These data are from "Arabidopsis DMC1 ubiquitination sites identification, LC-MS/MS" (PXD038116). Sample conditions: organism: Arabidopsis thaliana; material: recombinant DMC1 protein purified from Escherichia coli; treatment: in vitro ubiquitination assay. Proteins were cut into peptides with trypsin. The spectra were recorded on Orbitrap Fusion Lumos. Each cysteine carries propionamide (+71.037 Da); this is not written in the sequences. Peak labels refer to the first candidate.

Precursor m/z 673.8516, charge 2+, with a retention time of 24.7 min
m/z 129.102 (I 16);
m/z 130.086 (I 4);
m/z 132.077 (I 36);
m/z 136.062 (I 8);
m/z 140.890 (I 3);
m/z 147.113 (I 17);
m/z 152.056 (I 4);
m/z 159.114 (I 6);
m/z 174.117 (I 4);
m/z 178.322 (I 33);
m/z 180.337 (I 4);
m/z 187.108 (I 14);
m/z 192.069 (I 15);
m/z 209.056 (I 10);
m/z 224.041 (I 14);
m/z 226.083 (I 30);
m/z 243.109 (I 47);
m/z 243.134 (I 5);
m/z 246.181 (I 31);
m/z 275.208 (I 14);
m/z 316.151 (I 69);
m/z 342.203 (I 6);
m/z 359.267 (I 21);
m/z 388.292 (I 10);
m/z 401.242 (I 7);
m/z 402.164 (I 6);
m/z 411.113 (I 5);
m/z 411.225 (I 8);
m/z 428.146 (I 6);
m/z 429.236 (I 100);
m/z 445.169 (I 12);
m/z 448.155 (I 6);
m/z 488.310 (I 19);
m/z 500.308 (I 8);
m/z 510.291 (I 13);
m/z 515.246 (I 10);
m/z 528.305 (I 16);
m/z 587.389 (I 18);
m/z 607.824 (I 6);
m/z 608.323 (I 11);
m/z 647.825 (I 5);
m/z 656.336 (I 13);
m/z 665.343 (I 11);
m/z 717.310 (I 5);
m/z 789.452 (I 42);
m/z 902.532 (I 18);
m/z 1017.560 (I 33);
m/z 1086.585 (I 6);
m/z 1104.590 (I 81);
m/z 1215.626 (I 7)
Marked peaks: y1 +K (147.113), y2 +K (275.208), y3 +I (388.292), y5 +AQ (587.389), y7 +SD (789.452), y8 +I (902.532), y9 +D (1017.560), y10 +S (1104.590), b2 +NQ (243.109), b4 +SD (445.169), y1-H2O (129.102), y1-NH3 (130.086), y10-H2O (1086.585), y11-NH3 (1215.626), y11-H2O++ (607.824), b2-NH3 (226.083), b4-NH3 (428.146), parent-NH3++ (665.343), internal SDI (316.151), internal SDAQ (402.164)
Suggested sequence: NQSDISDAQIKK, probability 0.99
Mods: none | Calculated mass: 1345.6838 Da | Bonds covered: 8 of 11 | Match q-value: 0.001 | Order taken from the database: N1-Q2, S6-D7, A8-Q9